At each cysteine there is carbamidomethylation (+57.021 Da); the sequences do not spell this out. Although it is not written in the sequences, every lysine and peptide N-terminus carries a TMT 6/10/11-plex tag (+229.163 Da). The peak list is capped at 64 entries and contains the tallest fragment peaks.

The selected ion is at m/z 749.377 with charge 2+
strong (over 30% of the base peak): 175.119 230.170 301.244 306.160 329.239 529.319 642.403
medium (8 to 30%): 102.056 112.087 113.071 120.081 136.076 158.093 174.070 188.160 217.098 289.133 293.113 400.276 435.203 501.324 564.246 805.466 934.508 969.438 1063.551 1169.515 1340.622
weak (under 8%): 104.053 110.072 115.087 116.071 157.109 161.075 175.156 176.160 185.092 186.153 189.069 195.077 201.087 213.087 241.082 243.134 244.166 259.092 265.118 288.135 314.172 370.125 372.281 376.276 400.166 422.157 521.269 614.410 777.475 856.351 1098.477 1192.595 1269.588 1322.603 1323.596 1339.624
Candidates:
  VAELYEEEMR (almost certain)
Calculated monoisotopic mass: 1496.7384 Da
Matched intensity: 77%
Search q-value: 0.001
Organism: Mus musculus
Observed mass: 1496.739 Da
Assigned peaks:
mz,ion
175.119,y1 +R
306.160,y2 +M
435.203,y3 +E
564.246,y4 +E
856.351,y6 +YE
969.438,y7 +L
1098.477,y8 +E
1169.515,y9 +A
329.239,b1 +V
400.276,b2 +A
529.319,b3 +E
642.403,b4 +L
805.466,b5 +Y
934.508,b6 +E
1063.551,b7 +E
1192.595,b8 +E
157.109,y1-H2O
158.093,y1-NH3
289.133,y2-NH3
301.244,a1
372.281,a2
501.324,a3
614.410,a4
777.475,a5
201.087,AE internal
241.082,EE-H2O internal
243.134,EL internal
259.092,EE internal
265.118,YE-CO internal
293.113,YE internal
314.172,AEL internal
422.157,YEE internal
102.056,imm(E)
104.053,imm(M)
112.087,imm(R-NH3)
136.076,imm(Y)
230.170,whole tag

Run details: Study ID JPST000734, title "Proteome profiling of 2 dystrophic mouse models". The sample was obtained from Mus musculus. Muscle cryosections lysed in SDS, filter-aided digestion with trypsin, TMT10plex labelling, IPG-IEF pH 3.7-4.9 peptide fractionation; nanoLC C18 with DMSO/formic acid gradient, Q Exactive data-dependent top-5 HCD. Conditions of this sample: strain: C57BL/6 background; material: tibialis anterior muscle; health: mixed: healthy and Duchenne muscular dystrophy models; multiplexed genotypes: wild type, mdx, mdx52 (3 mice each); fraction: IEF fraction 26. Cleavage enzyme: trypsin. Mass spectrometer Q Exactive, fragmentation HCD.